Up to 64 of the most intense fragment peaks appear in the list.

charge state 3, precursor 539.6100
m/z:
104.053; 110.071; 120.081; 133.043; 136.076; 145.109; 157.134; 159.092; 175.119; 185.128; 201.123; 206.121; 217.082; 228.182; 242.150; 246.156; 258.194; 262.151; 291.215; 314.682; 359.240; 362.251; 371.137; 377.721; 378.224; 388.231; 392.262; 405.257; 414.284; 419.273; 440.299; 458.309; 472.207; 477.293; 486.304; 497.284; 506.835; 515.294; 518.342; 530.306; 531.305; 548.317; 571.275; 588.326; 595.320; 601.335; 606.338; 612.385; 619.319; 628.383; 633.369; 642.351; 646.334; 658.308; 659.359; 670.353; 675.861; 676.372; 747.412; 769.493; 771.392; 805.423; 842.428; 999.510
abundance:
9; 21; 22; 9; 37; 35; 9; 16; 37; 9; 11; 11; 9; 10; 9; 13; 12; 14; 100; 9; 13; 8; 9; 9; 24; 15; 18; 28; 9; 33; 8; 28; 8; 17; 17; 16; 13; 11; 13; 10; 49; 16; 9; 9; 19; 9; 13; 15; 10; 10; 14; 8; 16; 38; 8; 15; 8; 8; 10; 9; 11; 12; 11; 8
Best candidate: (+144.10)-WSLPM(+15.99)ALSVC(+57.02)HR
Confidence in the match: confident
Other possibilities: none
PTMs: an iTRAQ 4-plex tag on the N-terminus, oxidation on M5 and carbamidomethylation on C10 | Calculated monoisotopic mass: 1615.8085 Da | Explained intensity: 24% | Bonds covered: 7 of 11 | Organism: Mus musculus | Order taken from the database: W1-L3, P4-M5, C10-H11
Labelled peaks:
| m/z | ion |
|---|---|
| 175.119 | y1 |
| 472.207 | y3 |
| 571.275 | y4 |
| 658.308 | y5 |
| 771.392 | y6 |
| 842.428 | y7 |
| 531.305 | b3 |
| 104.053 | immonium M |
| 110.071 | immonium H |
| 133.043 | immonium C(cam) |
| 159.092 | immonium W |
| 145.109 | cleaved tag |

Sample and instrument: The sample derives from Mus musculus. Conditions of this sample: material: sperm; itraq mix: Cmtm4 knockout and wild type. Digestion: trypsin. The instrument used was Q Exactive.